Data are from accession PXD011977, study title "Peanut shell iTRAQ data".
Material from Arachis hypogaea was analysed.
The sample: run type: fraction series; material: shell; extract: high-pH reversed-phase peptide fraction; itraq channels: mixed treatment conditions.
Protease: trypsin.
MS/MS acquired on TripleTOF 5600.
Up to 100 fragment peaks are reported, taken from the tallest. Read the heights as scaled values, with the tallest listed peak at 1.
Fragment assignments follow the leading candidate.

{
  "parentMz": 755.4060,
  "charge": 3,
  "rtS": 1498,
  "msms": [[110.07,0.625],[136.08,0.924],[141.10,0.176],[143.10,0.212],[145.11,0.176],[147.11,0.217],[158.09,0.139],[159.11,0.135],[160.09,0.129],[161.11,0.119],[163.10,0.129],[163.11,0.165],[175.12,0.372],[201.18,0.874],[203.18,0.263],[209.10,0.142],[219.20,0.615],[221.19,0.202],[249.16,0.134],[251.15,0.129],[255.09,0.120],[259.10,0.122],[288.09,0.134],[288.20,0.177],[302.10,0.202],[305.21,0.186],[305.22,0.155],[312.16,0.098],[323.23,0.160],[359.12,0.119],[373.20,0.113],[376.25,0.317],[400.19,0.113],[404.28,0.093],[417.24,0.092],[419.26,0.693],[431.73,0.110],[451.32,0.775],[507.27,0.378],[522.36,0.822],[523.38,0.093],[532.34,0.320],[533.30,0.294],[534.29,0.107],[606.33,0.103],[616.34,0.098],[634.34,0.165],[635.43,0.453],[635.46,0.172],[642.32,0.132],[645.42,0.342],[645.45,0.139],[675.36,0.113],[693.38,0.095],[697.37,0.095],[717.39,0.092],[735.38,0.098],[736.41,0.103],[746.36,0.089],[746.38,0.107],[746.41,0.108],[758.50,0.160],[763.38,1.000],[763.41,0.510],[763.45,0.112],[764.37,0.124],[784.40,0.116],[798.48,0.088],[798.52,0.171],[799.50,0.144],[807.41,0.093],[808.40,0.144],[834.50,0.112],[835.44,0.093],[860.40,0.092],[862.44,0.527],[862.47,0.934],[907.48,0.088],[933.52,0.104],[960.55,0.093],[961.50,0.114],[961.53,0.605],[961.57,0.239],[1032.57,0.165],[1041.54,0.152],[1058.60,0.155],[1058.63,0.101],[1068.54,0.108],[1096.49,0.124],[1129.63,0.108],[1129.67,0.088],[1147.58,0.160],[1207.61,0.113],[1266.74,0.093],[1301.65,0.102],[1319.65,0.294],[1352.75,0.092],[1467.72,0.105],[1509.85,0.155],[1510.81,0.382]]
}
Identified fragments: y1 +K(itraq8) = 451.32, y2 +A = 522.36, b1 +(itraq8)-N = 419.26, b2 +N = 533.30, b3 +T = 634.34, b4 +E = 763.38, b5 +V = 862.47, b6 +V = 961.53, b7 +A = 1032.57, b8 +D = 1147.58, b10 +DG = 1319.65, y12-NH3++ = 807.41, b3-H2O = 616.34, b4-NH3 = 746.36, b10-H2O = 1301.65, int. ADD = 302.10, int. ADDG = 359.12, imm(Y) = 136.08
Proposed sequence: (itraq8)-NNTEVVADDGFYLAK(itraq8) - confident
PTMs: an iTRAQ 8-plex tag on the N-terminus and an iTRAQ 8-plex tag on K15; Calculated mass: 2263.1946 Da; Intensity explained: 34%; Backbone bonds with an ion: 11 of 14; Protein: Rubisco accumulation factor 1 C-terminal domain-containing protein (Ahy_A02g006635, A0A445EAZ5); Protein's organism: Arachis hypogaea; Observed mass: 2263.196 Da; Order not shown by the fragments: D9-G10, F11-L13